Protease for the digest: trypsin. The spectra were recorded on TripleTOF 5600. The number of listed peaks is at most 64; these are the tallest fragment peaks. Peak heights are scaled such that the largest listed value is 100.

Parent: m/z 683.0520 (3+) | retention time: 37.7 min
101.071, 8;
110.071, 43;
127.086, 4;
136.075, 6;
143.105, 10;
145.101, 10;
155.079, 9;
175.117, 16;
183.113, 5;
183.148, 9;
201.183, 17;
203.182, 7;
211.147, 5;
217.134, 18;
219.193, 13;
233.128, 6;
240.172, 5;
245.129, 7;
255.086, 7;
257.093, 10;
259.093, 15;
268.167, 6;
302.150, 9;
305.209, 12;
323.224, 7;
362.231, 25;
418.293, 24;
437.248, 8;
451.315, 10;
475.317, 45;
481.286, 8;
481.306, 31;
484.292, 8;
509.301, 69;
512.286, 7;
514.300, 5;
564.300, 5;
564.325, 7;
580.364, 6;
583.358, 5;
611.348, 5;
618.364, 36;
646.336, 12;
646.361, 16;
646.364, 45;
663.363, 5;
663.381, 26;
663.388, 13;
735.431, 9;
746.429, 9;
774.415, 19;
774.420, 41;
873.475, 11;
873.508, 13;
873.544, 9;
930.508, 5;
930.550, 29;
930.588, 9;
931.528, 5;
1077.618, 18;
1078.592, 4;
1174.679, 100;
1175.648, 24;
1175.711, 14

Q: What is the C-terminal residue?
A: Arginine, i.e. R.

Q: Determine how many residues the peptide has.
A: 15 residues long.

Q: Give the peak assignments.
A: y1 +R (175.117) | y4 +FIE (564.325) | y5 +V (663.381) | y7 +PI (873.508) | y8 +G (930.550) | y9 +F (1077.618) | y10 +P (1174.679) | b1 +(itraq8)-G (362.231) | b2 +F (509.301) | b3 +H (646.361) | b4 +Q (774.420) | b5 +V (873.475) | b5++ (437.248) | a2 (481.306) | a3 (618.364) | a4 (746.429) | int PF-CO (217.134) | int PF (245.129) | int GPI (268.167) | int PFG (302.150) | int PFGPI (512.286) | Imm-Q (101.071) | Imm-H (110.071)

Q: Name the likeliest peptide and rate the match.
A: (itraq8)-GFHQVPFGPIVFIER
ID confidence: 0.99
Alternatives: -

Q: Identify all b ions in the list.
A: b1, b2, b3, b4 and b5.

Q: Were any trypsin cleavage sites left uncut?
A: None were missed.